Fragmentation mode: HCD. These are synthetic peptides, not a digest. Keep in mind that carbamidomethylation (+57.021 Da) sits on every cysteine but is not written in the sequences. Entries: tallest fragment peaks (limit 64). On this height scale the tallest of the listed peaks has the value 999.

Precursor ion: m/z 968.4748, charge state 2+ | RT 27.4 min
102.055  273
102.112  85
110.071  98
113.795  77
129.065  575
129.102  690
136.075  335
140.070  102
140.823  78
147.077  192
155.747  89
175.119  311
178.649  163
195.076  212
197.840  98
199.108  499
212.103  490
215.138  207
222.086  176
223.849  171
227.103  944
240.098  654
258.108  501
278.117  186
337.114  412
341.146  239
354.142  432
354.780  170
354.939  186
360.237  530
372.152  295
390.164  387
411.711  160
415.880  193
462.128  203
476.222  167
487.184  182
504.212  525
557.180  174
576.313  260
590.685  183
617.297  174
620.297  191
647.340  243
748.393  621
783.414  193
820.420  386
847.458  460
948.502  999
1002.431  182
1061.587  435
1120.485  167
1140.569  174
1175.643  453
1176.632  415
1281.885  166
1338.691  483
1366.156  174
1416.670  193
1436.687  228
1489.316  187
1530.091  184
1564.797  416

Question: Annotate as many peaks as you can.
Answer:
y3 +RGK	360.237
y5 +TD	576.313
y6 +A	647.340
y7 +T	748.393
y8 +V	847.458
y9 +T	948.502
y10 +I	1061.587
y11 +N	1175.643
y12 +Y	1338.691
y14 +PE	1564.797
b2 +EQ	258.108
b3 +N	372.152
y1-H2O	129.102
b2-H2O	240.098
b3-H2O	354.142
a1	102.055
int. NPE	341.146
int. PEY	390.164
int. NPEY	504.212
int. PEYNI	617.297
immonium Y	136.075

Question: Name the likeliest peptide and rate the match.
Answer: EQNPEYNITVTATDRGK, confident, 99%

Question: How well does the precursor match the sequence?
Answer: Calculated m/z 968.4740 implies an error of +0.9 ppm.

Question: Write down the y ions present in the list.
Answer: y3, y5, y6, y7, y8, y9, y10, y11, y12 and y14.

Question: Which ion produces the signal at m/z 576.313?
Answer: It is y5 at m/z 576.313: the last 5 residues (TDRGK), charge 1+.